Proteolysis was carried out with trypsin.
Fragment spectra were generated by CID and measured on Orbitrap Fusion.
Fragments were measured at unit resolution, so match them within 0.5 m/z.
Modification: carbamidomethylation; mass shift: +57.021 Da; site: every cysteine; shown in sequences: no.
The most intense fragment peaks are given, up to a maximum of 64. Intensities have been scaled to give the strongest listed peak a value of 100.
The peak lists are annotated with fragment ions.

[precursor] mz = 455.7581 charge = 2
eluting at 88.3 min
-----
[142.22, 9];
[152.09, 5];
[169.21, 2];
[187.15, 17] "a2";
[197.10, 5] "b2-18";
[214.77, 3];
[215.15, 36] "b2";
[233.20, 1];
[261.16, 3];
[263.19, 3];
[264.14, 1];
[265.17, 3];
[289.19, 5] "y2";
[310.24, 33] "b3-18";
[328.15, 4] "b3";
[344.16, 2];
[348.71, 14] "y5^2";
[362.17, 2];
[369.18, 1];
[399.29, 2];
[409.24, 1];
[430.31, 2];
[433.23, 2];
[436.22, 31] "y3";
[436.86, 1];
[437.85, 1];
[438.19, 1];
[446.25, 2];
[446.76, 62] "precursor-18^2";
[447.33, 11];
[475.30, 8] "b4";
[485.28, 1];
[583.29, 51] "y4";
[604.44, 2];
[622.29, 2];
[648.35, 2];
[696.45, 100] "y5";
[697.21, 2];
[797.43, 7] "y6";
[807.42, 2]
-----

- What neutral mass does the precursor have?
  909.502 Da, which is the difference m/z − 1.00728 multiplied by 2.

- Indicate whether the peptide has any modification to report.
  No, none.

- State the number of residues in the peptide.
  Length: 7 residues.

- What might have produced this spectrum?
  1. LTLFFNR, very high, 99%

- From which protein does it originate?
  Nitrate/nitrite transporter (AB1Y20_018069, A0AB34JQH5), residues 322 to 328.

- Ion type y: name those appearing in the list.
  y2, y3, y4, y5 and y6.